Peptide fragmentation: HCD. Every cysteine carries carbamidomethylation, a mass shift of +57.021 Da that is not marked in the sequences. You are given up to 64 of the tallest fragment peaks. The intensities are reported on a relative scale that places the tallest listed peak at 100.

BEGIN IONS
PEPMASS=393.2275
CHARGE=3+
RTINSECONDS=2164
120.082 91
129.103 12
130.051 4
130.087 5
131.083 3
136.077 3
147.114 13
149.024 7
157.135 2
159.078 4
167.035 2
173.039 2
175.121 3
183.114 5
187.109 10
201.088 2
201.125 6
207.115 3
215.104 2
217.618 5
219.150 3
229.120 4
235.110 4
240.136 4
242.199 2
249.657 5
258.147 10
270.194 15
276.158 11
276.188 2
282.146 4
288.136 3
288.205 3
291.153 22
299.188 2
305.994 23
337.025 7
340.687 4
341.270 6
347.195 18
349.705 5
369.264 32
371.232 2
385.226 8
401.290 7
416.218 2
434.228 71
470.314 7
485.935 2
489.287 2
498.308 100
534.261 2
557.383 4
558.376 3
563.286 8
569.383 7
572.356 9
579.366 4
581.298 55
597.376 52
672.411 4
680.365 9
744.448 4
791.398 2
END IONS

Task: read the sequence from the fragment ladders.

For the precursor at m/z 393.2275 in charge state 3+, the neutral mass is 1176.661 Da.

y-ion series, C-terminus onward, starting at 19.018 (water plus a proton):
y1 147.114: +128.096 = K
y2 276.158: +129.044 = E
y3 347.195: +71.037 = A
y4 434.228: +87.033 = S
y5 581.298: +147.070 = F
y6 680.365: +99.067 = V
The whole peptide (MH+) lies 497.30 above the last y ion, matching residues not identified by this step

b ladder, read from the N-terminal end, beginning with a proton (1.007):
b2 270.194: +269.187 = a gap consistent with L/I + R
b3 369.264: +99.070 = V
b4 498.308: +129.044 = E
b5 597.376: +99.068 = V
b6 744.448: +147.072 = F

These steps get as far as <gap 269.187>VEVFSAEK, leaving the gaps open.

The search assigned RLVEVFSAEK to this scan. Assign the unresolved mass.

RL accounts for the 269.187 gap (calc. 269.185).
The whole peptide comes to 1176.650 Da, against 1176.661 measured.

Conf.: firm, 99%
Labelled peaks: b_4+ 498.308; imm. F 120.082; y_4+ 434.228; y_5+ 581.298; b_5+ 597.376; b_3+ 369.264; y_5++ 291.153; y_3+ 347.195; b_2+ 270.194; y_1+ 147.114; y_1-H2O+ 129.103; y_2+ 276.158; y_2-H2O+ 258.147; y_6+ 680.365; y_5-H2O+ 563.286; a_5+ 569.383; a_4+ 470.314; a_3+ 341.270; internal VE-CO 201.125; y_1-NH3+ 130.087; y_4++ 217.618; b_4++ 249.657; internal VE 229.120; b_5-H2O+ 579.366; internal SA 159.078; y_5-H2O++ 282.146; internal FS 235.110; b_6+ 744.448; y_6++ 340.687; internal FS-CO 207.115; internal SA-CO 131.083; internal AE 201.088; y_7-H2O+ 791.398; a_2+ 242.199; y_4-H2O+ 416.218